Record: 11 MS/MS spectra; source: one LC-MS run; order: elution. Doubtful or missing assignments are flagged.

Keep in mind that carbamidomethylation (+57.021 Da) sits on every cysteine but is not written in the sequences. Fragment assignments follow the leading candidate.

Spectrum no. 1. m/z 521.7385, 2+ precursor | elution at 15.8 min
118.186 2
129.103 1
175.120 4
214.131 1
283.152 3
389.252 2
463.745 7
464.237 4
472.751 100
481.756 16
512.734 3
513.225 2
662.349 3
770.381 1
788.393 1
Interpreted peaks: 175.120 (y1), 214.131 (b2), 283.152 (b3-H3PO4), 389.252 (y3), 472.751 (parent-H3PO4²⁺), 512.734 (parent-H2O²⁺), 513.225 (parent-NH3²⁺), 662.349 (y6), 770.381 (b8-H3PO4), 788.393 (y8-H3PO4)
Candidates, best first: {"RGS[Phospho]SGETLR": "firm, 98%"}
Mass error: +1.9 ppm

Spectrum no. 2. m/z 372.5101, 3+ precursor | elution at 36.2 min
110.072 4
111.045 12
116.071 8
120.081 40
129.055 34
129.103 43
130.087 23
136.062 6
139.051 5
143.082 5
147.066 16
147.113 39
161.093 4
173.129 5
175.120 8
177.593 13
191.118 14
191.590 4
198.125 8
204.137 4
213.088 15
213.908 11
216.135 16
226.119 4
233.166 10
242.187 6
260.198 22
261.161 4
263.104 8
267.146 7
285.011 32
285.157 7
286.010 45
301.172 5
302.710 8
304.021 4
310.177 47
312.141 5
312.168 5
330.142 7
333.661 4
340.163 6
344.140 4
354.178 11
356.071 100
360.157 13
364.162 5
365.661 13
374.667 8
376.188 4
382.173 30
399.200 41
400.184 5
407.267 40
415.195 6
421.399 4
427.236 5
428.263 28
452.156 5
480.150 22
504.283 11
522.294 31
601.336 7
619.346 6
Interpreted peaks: 120.081 (imm F), 129.103 (y1-H2O), 130.087 (y1-NH3), 143.082 (b3-H3PO4²⁺), 147.113 (y1), 198.125 (b2-H2O), 204.137 (y3²⁺), 216.135 (b2), 242.187 (y2-H2O), 260.198 (y2), 285.157 (b3-H3PO4), 301.172 (y5-H2O²⁺), 310.177 (y5²⁺), 360.157 (int. PDF), 376.188 (int. DFL), 399.200 (b4-H3PO4), 407.267 (y3), 480.150 (b4-NH3), 504.283 (y4-H2O), 522.294 (y4), 601.336 (y5-H2O), 619.346 (y5)
Candidates, best first: {"SKS[Phospho]NPDFLK": "good, 85%", "S[Phospho]KSNPDFLK": "speculative, 15%"}
Mass error: +2.2 ppm

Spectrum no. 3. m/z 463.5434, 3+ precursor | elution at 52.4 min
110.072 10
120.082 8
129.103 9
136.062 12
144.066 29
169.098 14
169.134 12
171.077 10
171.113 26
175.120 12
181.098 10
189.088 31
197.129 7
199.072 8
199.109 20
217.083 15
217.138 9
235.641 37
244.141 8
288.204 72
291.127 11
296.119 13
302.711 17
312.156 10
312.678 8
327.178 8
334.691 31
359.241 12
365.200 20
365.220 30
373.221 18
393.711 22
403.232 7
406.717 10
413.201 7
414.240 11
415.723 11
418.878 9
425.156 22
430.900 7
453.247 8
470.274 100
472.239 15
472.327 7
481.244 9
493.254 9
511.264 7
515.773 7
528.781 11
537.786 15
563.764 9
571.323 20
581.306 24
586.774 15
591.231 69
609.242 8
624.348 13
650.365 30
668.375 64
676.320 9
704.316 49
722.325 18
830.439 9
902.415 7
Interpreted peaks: 175.120 (y1), 189.088 (a2), 199.072 (b2-H2O), 217.083 (b2), 288.204 (y2), 312.156 (b3-H2O), 365.200 (y6-H3PO4²⁺), 403.232 (y3), 415.723 (y7-H3PO4²⁺), 481.244 (y8-H3PO4²⁺), 537.786 (y9-H3PO4²⁺), 586.774 (y9²⁺), 830.439 (y7-H3PO4)
Candidates, best first: {"DTLMTS[Phospho]KEDIR": "good, 95%"}
Mass error: +2.1 ppm

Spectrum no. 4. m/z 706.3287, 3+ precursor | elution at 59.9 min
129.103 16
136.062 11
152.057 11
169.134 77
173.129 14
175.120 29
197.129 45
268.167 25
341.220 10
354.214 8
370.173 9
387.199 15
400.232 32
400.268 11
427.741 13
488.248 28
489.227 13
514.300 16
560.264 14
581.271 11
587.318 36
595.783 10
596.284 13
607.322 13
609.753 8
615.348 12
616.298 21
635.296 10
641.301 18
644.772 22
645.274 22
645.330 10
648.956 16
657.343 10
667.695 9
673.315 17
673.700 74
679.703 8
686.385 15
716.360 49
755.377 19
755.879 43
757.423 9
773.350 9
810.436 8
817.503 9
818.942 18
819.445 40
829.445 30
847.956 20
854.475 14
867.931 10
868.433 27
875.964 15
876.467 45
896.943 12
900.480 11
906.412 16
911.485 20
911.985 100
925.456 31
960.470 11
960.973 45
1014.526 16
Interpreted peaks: 175.120 (y1), 370.173 (y3-NH3), 387.199 (y3), 488.248 (y4), 560.264 (b10-H3PO4²⁺), 587.318 (y5), 595.783 (b11-H3PO4²⁺), 596.284 (b11-H3PO4²⁺ 13C), 644.772 (b11²⁺), 645.274 (b11²⁺ 13C), 716.360 (y6), 829.445 (y7), 900.480 (y8), 906.412 (b8-H3PO4), 1014.526 (y9)
Candidates, best first: {"T[Phospho]VQHQDSQVNALEVTPDR": "tentative, 60%", "TVQHQDS[Phospho]QVNALEVTPDR": "tentative, 40%"}

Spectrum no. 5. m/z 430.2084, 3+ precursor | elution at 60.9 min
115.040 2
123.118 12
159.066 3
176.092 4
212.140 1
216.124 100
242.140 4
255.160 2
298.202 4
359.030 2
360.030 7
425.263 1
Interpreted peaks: 425.263 (y3)
Candidates, best first: {"GS[Phospho]LPDNSILHR": "tentative, 40%", "GSLPDNS[Phospho]ILHR": "speculative, 20%"}

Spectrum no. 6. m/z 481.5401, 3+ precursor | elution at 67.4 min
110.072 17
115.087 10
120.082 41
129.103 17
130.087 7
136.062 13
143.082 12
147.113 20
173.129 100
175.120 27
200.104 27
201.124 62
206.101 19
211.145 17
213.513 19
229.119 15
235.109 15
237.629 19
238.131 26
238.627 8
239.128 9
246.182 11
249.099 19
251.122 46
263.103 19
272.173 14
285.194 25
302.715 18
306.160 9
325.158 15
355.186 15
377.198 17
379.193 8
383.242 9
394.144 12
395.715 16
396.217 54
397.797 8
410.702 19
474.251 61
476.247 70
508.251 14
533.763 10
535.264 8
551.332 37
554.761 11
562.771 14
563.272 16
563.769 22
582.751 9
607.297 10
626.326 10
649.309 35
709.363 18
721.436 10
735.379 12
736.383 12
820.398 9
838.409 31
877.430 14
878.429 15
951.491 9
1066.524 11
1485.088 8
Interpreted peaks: 110.072 (imm H), 120.082 (imm F), 129.103 (y1-H2O), 130.087 (y1-NH3), 147.113 (y1), 246.182 (y2), 251.122 (a2), 355.186 (y6-H3PO4²⁺), 383.242 (y3), 394.144 (b3), 476.247 (y8-H3PO4²⁺), 533.763 (y9-H3PO4²⁺), 582.751 (y9²⁺), 607.297 (y10-H3PO4²⁺), 626.326 (y5), 709.363 (y6-H3PO4), 838.409 (y7-H3PO4), 951.491 (y8-H3PO4), 1066.524 (y9-H3PO4)
Candidates, best first: {"MFDLET[Phospho]NEHVK": "firm, 99%"}
Mass error: +2.5 ppm

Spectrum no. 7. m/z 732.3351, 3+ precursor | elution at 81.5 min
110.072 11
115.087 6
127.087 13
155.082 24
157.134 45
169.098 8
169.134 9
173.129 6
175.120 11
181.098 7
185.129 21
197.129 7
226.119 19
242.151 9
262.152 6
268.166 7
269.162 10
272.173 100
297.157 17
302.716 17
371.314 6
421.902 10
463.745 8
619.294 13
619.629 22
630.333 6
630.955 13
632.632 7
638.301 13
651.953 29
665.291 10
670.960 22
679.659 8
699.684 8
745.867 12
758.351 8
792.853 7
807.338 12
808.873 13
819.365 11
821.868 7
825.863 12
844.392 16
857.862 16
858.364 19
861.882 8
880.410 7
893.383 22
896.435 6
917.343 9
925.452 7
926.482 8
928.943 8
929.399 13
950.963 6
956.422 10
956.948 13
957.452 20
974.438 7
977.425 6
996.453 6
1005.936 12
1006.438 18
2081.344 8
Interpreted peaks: 110.072 (imm H), 127.087 (int. GP-CO), 155.082 (int. GP), 157.134 (a2), 169.098 (int. PA), 175.120 (y1), 185.129 (b2), 226.119 (int. GPA), 242.151 (b3), 268.166 (int. LGP), 272.173 (y2), 297.157 (int. GPAA), 651.953 (y17³⁺), 670.960 (y18³⁺), 758.351 (y13-H3PO4²⁺), 807.338 (y13²⁺), 808.873 (y14-H3PO4²⁺), 819.365 (y7-H3PO4), 825.863 (y14-CH4SO²⁺), 844.392 (y15-H3PO4²⁺), 857.862 (y14²⁺), 858.364 (y14²⁺ 13C), 893.383 (y15²⁺), 917.343 (y7), 956.422 (y8-H3PO4), 956.948 (y18-H3PO4²⁺), 957.452 (y18-H3PO4²⁺ 13C), 977.425 (y17²⁺), 1005.936 (y18²⁺), 1006.438 (y18²⁺ 13C)
Candidates, best first: {"ALGPAATM[Oxidation]AVELHYEEGS[Phospho]PR": "good, 90%"}
Mass error: +3.1 ppm

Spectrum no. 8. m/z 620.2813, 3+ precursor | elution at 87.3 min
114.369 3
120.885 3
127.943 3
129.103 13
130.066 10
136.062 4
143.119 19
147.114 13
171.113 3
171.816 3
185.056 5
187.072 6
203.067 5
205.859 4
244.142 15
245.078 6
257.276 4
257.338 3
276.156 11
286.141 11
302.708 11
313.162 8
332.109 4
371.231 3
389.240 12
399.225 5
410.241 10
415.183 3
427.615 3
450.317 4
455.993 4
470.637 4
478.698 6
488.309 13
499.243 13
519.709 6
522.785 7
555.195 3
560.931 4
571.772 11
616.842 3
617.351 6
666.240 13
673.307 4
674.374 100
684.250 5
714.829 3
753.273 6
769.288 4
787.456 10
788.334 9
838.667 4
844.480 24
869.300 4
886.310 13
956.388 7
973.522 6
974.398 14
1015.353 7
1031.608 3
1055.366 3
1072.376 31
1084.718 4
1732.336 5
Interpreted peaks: 129.103 (y1-H2O), 130.066 (y2-NH3²⁺), 143.119 (int. GI-CO), 147.114 (y1), 171.113 (int. GI), 185.056 (int. SD-H2O), 187.072 (int. EG), 203.067 (int. SD), 244.142 (b2), 245.078 (int. DE), 276.156 (y2), 286.141 (int. GEV), 313.162 (b3-H3PO4), 332.109 (int. SDE), 371.231 (y3-H2O), 389.240 (y3), 399.225 (int. IGEV), 415.183 (int. DEGI), 488.309 (y4), 499.243 (b4-H3PO4), 617.351 (y5), 666.240 (b5-H2O), 673.307 (b6-H3PO4), 674.374 (y6), 684.250 (b5), 753.273 (b6-H2O), 787.456 (y7), 788.334 (b7-H3PO4), 844.480 (y8), 886.310 (b7), 973.522 (y9), 974.398 (b9-H3PO4), 1015.353 (b8), 1072.376 (b9)
Candidates, best first: {"RSS[Phospho]WSSDEGIGEVLEK": "fair, 80%", "RS[Phospho]SWSSDEGIGEVLEK": "speculative, 15%"}

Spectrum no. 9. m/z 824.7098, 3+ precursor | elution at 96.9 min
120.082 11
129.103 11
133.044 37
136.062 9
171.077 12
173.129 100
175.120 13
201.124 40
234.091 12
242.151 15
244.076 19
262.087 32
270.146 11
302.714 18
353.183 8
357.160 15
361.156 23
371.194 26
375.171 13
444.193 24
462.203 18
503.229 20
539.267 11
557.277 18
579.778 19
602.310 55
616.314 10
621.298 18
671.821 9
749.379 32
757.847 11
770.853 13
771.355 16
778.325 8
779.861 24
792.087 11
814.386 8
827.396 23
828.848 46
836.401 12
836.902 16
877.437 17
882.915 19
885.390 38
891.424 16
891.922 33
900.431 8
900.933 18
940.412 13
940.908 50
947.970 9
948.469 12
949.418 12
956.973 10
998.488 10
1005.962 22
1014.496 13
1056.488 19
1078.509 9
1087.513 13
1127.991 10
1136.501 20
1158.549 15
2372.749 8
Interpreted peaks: 120.082 (imm F), 133.044 (imm C(cam)), 173.129 (a2), 175.120 (y1), 201.124 (b2), 234.091 (int. CT-CO), 242.151 (int. LQ), 244.076 (int. CT-H2O), 262.087 (int. CT), 357.160 (int. ICT-H2O), 361.156 (b3), 375.171 (int. ICT), 444.193 (b4-H2O), 462.203 (b4), 503.229 (int. CTLQ), 557.277 (b5-H2O), 579.778 (y10²⁺), 602.310 (y5), 621.298 (y11-H3PO4²⁺), 671.821 (y12-H3PO4²⁺), 749.379 (y6), 778.325 (y13²⁺), 779.861 (y14-H3PO4²⁺), 828.848 (y14²⁺), 836.401 (y15-H3PO4²⁺), 836.902 (y15-H3PO4²⁺ 13C), 877.437 (y7), 885.390 (y15²⁺), 900.431 (y16-H3PO4²⁺), 900.933 (y16-H3PO4²⁺ 13C), 940.412 (y16-H2O²⁺), 940.908 (y16-NH3²⁺), 949.418 (y16²⁺), 956.973 (y17-H3PO4²⁺), 1005.962 (y17²⁺), 1014.496 (y8), 1056.488 (y18²⁺), 1087.513 (y19-H3PO4²⁺), 1127.991 (y19-NH3²⁺), 1136.501 (y19²⁺), 1158.549 (y10)
Candidates, best first: {"SICTLQITDTT[Phospho]GSHQFPAMQR": "good, 90%", "SICTLQITDT[Phospho]TGSHQFPAMQR": "speculative, 5%"}
Mass error: +4.1 ppm

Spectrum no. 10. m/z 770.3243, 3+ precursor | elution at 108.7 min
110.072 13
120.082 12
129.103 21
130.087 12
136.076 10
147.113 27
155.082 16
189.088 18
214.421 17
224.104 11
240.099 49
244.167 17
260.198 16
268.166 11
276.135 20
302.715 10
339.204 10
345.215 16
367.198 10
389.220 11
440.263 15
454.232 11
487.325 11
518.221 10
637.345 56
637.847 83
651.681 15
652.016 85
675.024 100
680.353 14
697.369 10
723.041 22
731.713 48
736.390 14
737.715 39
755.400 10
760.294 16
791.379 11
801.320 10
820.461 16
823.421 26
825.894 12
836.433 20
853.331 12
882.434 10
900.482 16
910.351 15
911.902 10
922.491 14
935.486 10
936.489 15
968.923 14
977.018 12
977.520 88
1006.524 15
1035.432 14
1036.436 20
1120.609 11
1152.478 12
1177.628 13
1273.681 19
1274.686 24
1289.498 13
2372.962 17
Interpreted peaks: 129.103 (y1-H2O), 130.087 (y1-NH3), 136.076 (imm Y), 147.113 (y1), 244.167 (y2), 345.215 (y3), 367.198 (b4-H3PO4), 736.390 (y6), 760.294 (b7-H3PO4), 823.421 (y7), 922.491 (y8), 1289.498 (b12-H3PO4)
Candidates, best first: {"S[Phospho]PLSPDT[Phospho]PSSEEVSYEVTPK": "tentative, 45%", "SPLS[Phospho]PDT[Phospho]PSSEEVSYEVTPK": "speculative, 20%", "S[Phospho]PLSPDTPSS[Phospho]EEVSYEVTPK": "speculative, 5%"}

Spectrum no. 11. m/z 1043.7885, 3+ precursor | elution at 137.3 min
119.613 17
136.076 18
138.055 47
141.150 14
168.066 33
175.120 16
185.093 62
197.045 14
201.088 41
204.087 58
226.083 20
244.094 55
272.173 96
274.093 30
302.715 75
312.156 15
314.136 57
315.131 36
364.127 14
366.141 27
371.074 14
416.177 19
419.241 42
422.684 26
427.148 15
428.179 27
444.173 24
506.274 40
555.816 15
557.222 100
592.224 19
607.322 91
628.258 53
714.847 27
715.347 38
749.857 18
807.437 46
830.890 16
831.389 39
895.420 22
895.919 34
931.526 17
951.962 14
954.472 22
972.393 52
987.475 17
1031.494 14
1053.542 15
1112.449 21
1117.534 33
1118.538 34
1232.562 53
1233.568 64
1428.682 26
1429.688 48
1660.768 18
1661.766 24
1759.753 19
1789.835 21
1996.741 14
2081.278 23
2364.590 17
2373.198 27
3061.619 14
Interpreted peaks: 136.076 (imm Y), 175.120 (y1), 185.093 (b2), 201.088 (int. AE), 226.083 (int. EN-H2O), 244.094 (int. EN), 272.173 (y2), 312.156 (int. PVD), 314.136 (b3), 315.131 (int. AEN), 364.127 (int. S[Phospho]PV), 416.177 (int. EASQ), 419.241 (y3), 428.179 (b4), 444.173 (int. AENE), 506.274 (y4), 557.222 (b5), 607.322 (y5), 628.258 (b6), 714.847 (y12²⁺), 715.347 (y12²⁺ 13C), 807.437 (y7), 830.890 (y14-H3PO4²⁺), 954.472 (y8), 972.393 (b9), 1053.542 (y9-CH4SO), 1112.449 (b11-H2O), 1117.534 (y9), 1118.538 (y9 13C), 1232.562 (y10), 1233.568 (y10 13C), 1428.682 (y12), 1660.768 (y14-H3PO4), 1661.766 (y14-H3PO4 13C)
Candidates, best first: {"[Acetyl]-AAENEASQESALGAYS[Phospho]PVDYM[Oxidation]SITSFPR": "firm, 98%"}
Mass error: +3.7 ppm

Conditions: The sample under study is from Homo sapiens. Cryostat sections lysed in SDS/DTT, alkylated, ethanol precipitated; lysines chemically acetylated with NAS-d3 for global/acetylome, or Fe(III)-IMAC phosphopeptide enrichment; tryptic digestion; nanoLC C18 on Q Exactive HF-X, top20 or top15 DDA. Sample details: material: brain tissue, perirhinal cortex; clinical group: Alzheimer's disease (Braak stage III-IV); extract: Fe(III)-IMAC phosphopeptide enrichment. Proteolysis: trypsin. Spectra were acquired by HCD fragmentation.